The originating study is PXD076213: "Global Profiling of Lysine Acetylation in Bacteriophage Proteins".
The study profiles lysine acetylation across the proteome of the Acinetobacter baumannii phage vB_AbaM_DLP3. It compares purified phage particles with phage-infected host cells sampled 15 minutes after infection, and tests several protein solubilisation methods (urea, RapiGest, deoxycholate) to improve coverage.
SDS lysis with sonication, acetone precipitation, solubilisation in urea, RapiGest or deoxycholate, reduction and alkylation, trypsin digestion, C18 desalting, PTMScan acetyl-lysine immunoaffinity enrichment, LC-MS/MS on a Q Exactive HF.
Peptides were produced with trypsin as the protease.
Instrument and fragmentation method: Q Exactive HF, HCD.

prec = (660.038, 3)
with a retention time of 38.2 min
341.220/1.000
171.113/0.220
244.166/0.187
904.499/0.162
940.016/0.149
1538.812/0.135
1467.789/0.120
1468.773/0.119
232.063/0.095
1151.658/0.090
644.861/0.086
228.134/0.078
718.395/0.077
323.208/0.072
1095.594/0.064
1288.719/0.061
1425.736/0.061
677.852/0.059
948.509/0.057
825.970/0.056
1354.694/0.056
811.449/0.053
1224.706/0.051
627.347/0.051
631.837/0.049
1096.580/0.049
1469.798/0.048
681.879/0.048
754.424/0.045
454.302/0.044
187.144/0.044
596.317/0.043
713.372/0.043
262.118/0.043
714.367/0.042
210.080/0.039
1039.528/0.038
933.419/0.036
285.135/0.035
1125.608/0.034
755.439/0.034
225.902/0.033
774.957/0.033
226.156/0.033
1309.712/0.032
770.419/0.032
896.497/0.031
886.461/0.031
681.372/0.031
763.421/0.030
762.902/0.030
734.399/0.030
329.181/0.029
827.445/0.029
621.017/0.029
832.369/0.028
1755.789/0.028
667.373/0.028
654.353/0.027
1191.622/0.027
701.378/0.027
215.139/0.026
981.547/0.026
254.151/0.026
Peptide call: GLHERDAYEGLLAVIPPK
Confidence: moderate, 65%
Neutral mass: 1977.092 Da
Fragment annotation:
341.220/1.000 y3
171.113/0.220 b2
244.166/0.187 y2
904.499/0.162 y16^2
940.016/0.149 n/a
1538.812/0.135 n/a
1467.789/0.120 n/a
1468.773/0.119 n/a
232.063/0.095 n/a
1151.658/0.090 n/a
644.861/0.086 n/a
228.134/0.078 n/a
718.395/0.077 n/a
323.208/0.072 n/a
1095.594/0.064 n/a
1288.719/0.061 n/a
1425.736/0.061 b13
677.852/0.059 b12^2
948.509/0.057 n/a
825.970/0.056 n/a
1354.694/0.056 b12
811.449/0.053 n/a
1224.706/0.051 n/a
627.347/0.051 n/a
631.837/0.049 n/a
1096.580/0.049 n/a
1469.798/0.048 n/a
681.879/0.048 n/a
754.424/0.045 n/a
454.302/0.044 y4
187.144/0.044 n/a
596.317/0.043 n/a
713.372/0.043 b13^2
262.118/0.043 n/a
714.367/0.042 n/a
210.080/0.039 n/a
1039.528/0.038 n/a
933.419/0.036 n/a
285.135/0.035 n/a
1125.608/0.034 n/a
755.439/0.034 n/a
225.902/0.033 n/a
774.957/0.033 n/a
226.156/0.033 y2-18
1309.712/0.032 n/a
770.419/0.032 n/a
896.497/0.031 n/a
886.461/0.031 n/a
681.372/0.031 n/a
763.421/0.030 n/a
762.902/0.030 b14^2
734.399/0.030 n/a
329.181/0.029 n/a
827.445/0.029 y15-17^2
621.017/0.029 n/a
832.369/0.028 n/a
1755.789/0.028 n/a
667.373/0.028 n/a
654.353/0.027 p-17^3
1191.622/0.027 n/a
701.378/0.027 n/a
215.139/0.026 n/a
981.547/0.026 n/a
254.151/0.026 n/a